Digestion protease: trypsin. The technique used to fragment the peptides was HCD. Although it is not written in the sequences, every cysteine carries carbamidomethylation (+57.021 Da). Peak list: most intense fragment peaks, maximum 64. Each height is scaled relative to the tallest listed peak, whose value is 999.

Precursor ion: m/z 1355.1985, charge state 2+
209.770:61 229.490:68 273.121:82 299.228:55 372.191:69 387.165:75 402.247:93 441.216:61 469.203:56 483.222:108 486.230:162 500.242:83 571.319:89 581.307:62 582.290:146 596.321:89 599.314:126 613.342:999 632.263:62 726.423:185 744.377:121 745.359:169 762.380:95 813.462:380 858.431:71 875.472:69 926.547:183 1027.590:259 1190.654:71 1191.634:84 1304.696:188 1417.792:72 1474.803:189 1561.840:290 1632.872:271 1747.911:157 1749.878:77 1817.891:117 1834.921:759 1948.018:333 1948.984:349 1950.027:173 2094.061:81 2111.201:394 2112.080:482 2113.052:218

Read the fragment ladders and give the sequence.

The neutral mass of the precursor (m/z 1355.1985, 2+) is 2708.382 Da.

y-ion ladder, read starting at the C-terminus, from H2O plus a proton (19.018):
y ion 402.247: +383.229 = a gap (residues unknown)
y ion 613.342: +211.095 = maybe N + P; order not shown
y ion 726.423: +113.081 = L/I
y ion 813.462: +87.039 = S
y ion 926.547: +113.085 = L/I
y ion 1027.590: +101.043 = T
y ion 1190.654: +163.064 = Y
y ion 1304.696: +114.042 = N
y ion 1417.792: +113.096 = L/I
y ion 1474.803: +57.011 = G
y ion 1561.840: +87.037 = S
y ion 1632.872: +71.032 = A
y ion 1747.911: +115.039 = D
y ion 1948.018: +200.107 = maybe L/I + S, or T + V; order not shown
The gap from the last y ion to the whole peptide (MH+) is 761.37, which corresponds to a gap (residues unknown)

From the N-terminus, the b series, with one proton (1.007) as its origin:
b ion 500.242: +499.235 = a gap (residues unknown)
b ion 599.314: +99.072 = V
b ion 762.380: +163.066 = Y
b ion 875.472: +113.092 = L/I

Joining the ladders at b 875.472 and y 1747.911: 87.01 = S

What the steps support is (499.235 Da)VYLSDASGLNYTLSL(211.095 Da)(383.229 Da); they leave the rest open. Read L as L or I.

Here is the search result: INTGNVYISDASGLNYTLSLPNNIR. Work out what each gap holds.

Gap 499.235 -> INTGN (499.239)
Gap 211.095 -> PN (211.096)
Gap 383.229 -> NIR (383.228)
Total: 2708.377 Da calculated, 2708.382 Da from the precursor.

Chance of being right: 99%
What each peak is: internal-NTG at 273.121, internal-TGNV at 372.191, internal-NTGN at 387.165, y3 at 402.247, b5-NH3 at 483.222, b5 at 500.242, a6 at 571.319, b6-H2O at 581.307, b6-NH3 at 582.290, y5-NH3 at 596.321, b6 at 599.314, y5 at 613.342, y6 at 726.423, b7-H2O at 744.377, b7-NH3 at 745.359, b7 at 762.380, y7 at 813.462, b8-NH3 at 858.431, b8 at 875.472, y8 at 926.547, y9 at 1027.590, y10 at 1190.654, y11 at 1304.696, y12 at 1417.792, y13 at 1474.803, y14 at 1561.840, y15 at 1632.872, y16 at 1747.911, y17-NH3 at 1817.891, y17 at 1834.921, y18 at 1948.018, y19-NH3 at 2094.061